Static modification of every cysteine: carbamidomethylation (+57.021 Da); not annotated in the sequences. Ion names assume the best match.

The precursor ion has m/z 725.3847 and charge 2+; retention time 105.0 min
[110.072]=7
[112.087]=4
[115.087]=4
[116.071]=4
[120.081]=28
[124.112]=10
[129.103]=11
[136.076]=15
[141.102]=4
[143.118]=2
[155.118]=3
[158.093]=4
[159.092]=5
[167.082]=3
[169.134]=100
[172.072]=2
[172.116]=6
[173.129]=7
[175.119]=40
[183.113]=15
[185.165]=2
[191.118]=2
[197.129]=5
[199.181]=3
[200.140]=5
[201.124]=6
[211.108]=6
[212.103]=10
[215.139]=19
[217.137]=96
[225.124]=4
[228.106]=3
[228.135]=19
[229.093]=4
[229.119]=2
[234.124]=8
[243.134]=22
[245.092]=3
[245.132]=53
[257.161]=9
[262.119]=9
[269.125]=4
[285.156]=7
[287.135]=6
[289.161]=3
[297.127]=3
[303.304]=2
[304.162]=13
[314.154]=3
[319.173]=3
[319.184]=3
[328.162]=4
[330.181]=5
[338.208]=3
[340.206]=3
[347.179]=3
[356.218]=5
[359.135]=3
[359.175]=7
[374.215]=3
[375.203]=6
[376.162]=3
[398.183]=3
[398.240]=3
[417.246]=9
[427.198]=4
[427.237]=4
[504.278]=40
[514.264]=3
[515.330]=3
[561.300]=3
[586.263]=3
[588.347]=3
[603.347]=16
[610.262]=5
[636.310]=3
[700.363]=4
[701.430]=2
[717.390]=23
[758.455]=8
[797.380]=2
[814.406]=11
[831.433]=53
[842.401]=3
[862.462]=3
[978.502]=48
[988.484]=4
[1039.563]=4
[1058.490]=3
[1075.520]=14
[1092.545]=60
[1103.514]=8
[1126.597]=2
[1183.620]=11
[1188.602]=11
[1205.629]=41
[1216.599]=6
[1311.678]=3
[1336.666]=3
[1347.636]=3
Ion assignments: immonium R-NH3 at 112.087, immonium F at 120.081, y1-NH3 at 158.093, int. SI-CO at 173.129, y1 at 175.119, int. SI-H2O at 183.113, int. LN-CO at 200.140, int. SI at 201.124, int. IE-CO at 215.139, a2 at 217.137, int. IE-H2O at 225.124, int. LN at 228.135, int. NN at 229.093, int. NF-CO at 234.124, int. IE at 243.134, b2 at 245.132, int. NF at 262.119, y2-NH3 at 287.135, y2 at 304.162, int. NNV at 328.162, b3-H2O at 340.206, int. MLN at 359.175, int. LNF at 375.203, int. NFN at 376.162, y3 at 417.246, y4 at 504.278, y5 at 603.347, y6-NH3 at 700.363, y6 at 717.390, y7-NH3 at 814.406, y7 at 831.433, y8 at 978.502, y9-NH3 at 1075.520, y9 at 1092.545, y10-NH3 at 1188.602, y10 at 1205.629, y11 at 1336.666
Peptide candidates:
1) LMLNFNNVSIER (prob. 99%)
Modified residues: none | Calculated mass: 1448.7446 Da | Precursor error: +7.1 ppm | From protein: BPI fold-containing family B member 1 (Bpifb1, Q61114) | Protein's organism: Mus musculus

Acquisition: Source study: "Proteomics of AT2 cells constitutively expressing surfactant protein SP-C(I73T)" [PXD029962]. The material is from Mus musculus. The sample: strain: C57BL/6J; material: isolated lung alveolar type 2 cells; genotype: wild type (WT/CreERT). Proteins were subjected to digestion with trypsin. The fragmentation method was HCD, and the measurements were made on Q Exactive HF.